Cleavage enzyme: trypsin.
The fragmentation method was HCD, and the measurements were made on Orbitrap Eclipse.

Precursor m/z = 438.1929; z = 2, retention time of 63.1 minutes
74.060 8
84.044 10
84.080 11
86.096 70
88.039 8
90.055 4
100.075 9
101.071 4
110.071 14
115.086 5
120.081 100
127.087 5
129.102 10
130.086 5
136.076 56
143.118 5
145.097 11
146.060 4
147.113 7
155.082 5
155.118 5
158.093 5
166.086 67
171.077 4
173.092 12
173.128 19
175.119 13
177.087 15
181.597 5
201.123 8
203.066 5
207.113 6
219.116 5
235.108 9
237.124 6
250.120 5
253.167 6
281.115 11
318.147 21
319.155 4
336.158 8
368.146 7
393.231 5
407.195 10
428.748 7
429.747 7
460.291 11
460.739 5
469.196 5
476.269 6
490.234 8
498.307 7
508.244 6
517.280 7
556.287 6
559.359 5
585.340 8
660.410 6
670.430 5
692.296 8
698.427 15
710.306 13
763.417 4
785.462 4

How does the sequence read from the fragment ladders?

Given a precursor m/z of 438.1929 and a charge of 2+, the neutral mass equals 874.371 Da.

y ions: C-terminus first, starting mass water plus a proton (19.018):
y1 166.086: +147.068 = F
y2 281.115: +115.029 = D
y3 368.146: +87.031 = S
y4 469.196: +101.050 = T
Remainder from the last y ion to MH+: 406.18 = an unread stretch

b ladder from the N-terminus, baseline proton = 1.007:
b2 173.092: +172.085 = a gap, perhaps A + T
b3 336.158: +163.066 = Y
b4 407.195: +71.037 = A
b5 508.244: +101.049 = T
b7 710.306: +202.062 = a gap, perhaps A + M, or C + V, or D + S
From the end of the b ladder to the whole peptide (MH+, less water): 147.06 = F

That gives {172.085}YATSDF; these steps do not settle the rest.

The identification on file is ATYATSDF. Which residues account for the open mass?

172.085 = AT (calculated 172.085)
Calculated mass 874.371 Da; observed 874.371 Da.

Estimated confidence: very high, 99%
Peak labels:
- immonium T, 74.060
- immonium D, 88.039
- immonium F, 120.081
- immonium Y, 136.076
- a2, 145.097
- b2-H2O, 155.082
- y1, 166.086
- b2, 173.092
- int. SD, 203.066
- int. YA-CO, 207.113
- int. YA, 235.108
- y2, 281.115
- b3-H2O, 318.147
- b3, 336.158
- y3, 368.146
- b4, 407.195
- y4, 469.196
- b5-H2O, 490.234
- b5, 508.244
- b7-H2O, 692.296
- b7, 710.306